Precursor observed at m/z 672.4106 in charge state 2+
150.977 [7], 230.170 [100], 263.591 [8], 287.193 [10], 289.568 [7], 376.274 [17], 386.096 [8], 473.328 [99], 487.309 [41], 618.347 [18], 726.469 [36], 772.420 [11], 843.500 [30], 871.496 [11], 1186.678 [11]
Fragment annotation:
m/z 230.17: whole tag
m/z 287.19: b1
m/z 376.27: y1
m/z 473.33: y2
m/z 487.31: b3
m/z 618.35: b4
m/z 726.47: y5
m/z 772.42: b6
m/z 843.50: a7
m/z 871.50: b7
Possible peptides:
  [+229.1629]-GLSMPGVPK[+229.1629] - high
Modifications: a TMT 6/10/11-plex tag on the N-terminus and a TMT 6/10/11-plex tag on K9
Intensity explained: 90%
Neutral mass: 1342.807 Da
Order not fixed by the main ion series: L2-S3, P5-G6

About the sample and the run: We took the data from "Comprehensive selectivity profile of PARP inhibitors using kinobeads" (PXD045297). This sample is of Homo sapiens origin. Conditions of this sample: material: lysate mix of HEK293, K-562, HepG2 cells and placenta; method: kinobeads pull-down, TMT labelled. Peptides were generated by digestion with trypsin.